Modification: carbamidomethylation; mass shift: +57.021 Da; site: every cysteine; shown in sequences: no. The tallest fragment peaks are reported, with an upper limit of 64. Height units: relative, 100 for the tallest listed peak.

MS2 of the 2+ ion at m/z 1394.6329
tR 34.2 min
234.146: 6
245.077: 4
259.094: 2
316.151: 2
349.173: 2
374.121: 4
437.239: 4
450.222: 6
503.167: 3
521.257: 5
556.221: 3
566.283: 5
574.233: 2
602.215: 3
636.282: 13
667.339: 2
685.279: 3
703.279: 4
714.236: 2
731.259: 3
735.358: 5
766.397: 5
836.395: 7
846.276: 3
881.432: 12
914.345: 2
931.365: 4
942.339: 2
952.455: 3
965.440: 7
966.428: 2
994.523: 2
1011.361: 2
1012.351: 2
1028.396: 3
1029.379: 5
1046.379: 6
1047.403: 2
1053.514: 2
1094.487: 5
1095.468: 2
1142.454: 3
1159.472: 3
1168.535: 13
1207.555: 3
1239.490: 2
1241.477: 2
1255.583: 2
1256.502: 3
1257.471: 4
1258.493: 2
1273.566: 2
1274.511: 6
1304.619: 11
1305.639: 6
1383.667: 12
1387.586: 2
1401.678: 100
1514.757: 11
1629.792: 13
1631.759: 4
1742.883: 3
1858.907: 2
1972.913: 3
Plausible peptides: {"SIDEEENNDIDLPPLEETVDATDSK": "99%"}
Modified residues: none
Calculated monoisotopic mass: 2787.2458 Da
Intensity explained: 75%
Bonds covered: 19 of 24
Precursor neutral mass: 2787.251 Da
Residues whose order the peaks leave open: S1-D3, S24-K25
Peak assignments:
  234.146 y_2
  245.077 int(DE)
  259.094 int(EE)
  316.151 b_3
  349.173 y_3
  374.121 int(DEE)
  437.239 int(PPLE)
  450.222 y_4
  521.257 y_5
  556.221 b_5-H2O
  566.283 int(PPLEE)
  574.233 b_5
  636.282 y_6
  685.279 b_6-H2O
  703.279 b_6
  735.358 y_7
  836.395 y_8
  914.345 b_8-NH3
  931.365 b_8
  965.440 y_9
  1028.396 b_9-H2O
  1029.379 b_9-NH3
  1046.379 b_9
  1094.487 y_10
  1142.454 b_10-NH3
  1159.472 b_10
  1207.555 y_11
  1256.502 b_11-H2O
  1257.471 b_11-NH3
  1274.511 b_11
  1304.619 y_12
  1383.667 y_13-H2O
  1387.586 b_12
  1401.678 y_13
  1514.757 y_14
  1629.792 y_15
  1742.883 y_16

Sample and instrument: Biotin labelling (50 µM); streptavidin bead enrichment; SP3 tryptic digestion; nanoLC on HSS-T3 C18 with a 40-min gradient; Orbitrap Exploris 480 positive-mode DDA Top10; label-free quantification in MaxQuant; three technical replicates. Sample details: organism: Plasmodium falciparum; strain: NF54; extract: streptavidin pull-down of biotinylated proteins; method: nanoLC-MS/MS Orbitrap Exploris 480 DDA positive mode. The peptides result from digestion with trypsin. Fragmentation was done with HCD.